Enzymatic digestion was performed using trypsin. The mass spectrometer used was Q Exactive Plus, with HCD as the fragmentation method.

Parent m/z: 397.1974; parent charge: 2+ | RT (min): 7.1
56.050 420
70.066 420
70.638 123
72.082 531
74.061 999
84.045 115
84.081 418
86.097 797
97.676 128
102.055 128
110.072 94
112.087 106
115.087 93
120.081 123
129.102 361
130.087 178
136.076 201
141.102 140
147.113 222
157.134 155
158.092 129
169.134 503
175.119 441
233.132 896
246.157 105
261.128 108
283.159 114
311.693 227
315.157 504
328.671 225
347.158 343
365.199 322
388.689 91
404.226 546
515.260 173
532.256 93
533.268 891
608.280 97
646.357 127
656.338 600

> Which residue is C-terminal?
Arginine [R].

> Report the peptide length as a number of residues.
7 residues in total.

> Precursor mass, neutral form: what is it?
Neutral mass: 792.380 Da; formula: (m/z − 1.00728) × 2.

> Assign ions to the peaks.
m/z 74.061: immonium T
m/z 84.045: immonium E-H2O
m/z 86.097: immonium L/I
m/z 102.055: immonium E
m/z 112.087: immonium R-NH3
m/z 158.092: y1-NH3
m/z 175.119: y1
m/z 233.132: a2
m/z 261.128: b2
m/z 365.199: p-CH4SO^2+
m/z 388.689: p-NH3^2+
m/z 404.226: y4
m/z 515.260: y5-H2O
m/z 533.268: y5
m/z 646.357: y6

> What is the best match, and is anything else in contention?
1. M(ox)LEGATR (secure)

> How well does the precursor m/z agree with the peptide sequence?
The expected m/z is 397.1973, making the error +0.3 ppm.